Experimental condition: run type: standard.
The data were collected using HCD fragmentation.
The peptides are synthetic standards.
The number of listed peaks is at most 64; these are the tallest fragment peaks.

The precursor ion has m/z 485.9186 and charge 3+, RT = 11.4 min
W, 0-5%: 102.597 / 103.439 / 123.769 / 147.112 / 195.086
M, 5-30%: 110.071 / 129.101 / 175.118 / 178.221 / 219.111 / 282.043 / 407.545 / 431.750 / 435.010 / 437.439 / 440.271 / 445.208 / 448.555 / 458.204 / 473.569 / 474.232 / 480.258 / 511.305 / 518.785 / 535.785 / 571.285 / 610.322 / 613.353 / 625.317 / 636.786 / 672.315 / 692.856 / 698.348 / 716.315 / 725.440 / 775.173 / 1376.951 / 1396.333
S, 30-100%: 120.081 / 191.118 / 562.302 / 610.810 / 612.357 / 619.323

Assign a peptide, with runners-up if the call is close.
AFNSSSHLTAHKR
Estimated probability: 99%

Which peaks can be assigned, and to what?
[(110.071, "Imm-H"), (120.081, "Imm-F"), (175.118, "y1"), (191.118, "a2"), (219.111, "b2"), (431.750, "y7^2"), (440.271, "y3"), (511.305, "y4"), (518.785, "y9^2"), (562.302, "y10^2"), (610.322, "y11-H2O^2"), (610.810, "y11-NH3^2"), (612.357, "y5"), (619.323, "y11^2"), (692.856, "y12^2"), (725.440, "y6")]

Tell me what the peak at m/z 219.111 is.
m/z: 219.111 | Ion: b2 | Description: the first 2 residues (AF), charge 1+

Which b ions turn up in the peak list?
b2.

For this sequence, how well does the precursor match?
A theoretical m/z of 485.9199 puts the error at -2.7 ppm.

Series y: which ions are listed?
y1, y3, y4, y5, y6, y7, y9, y10, y11 and y12.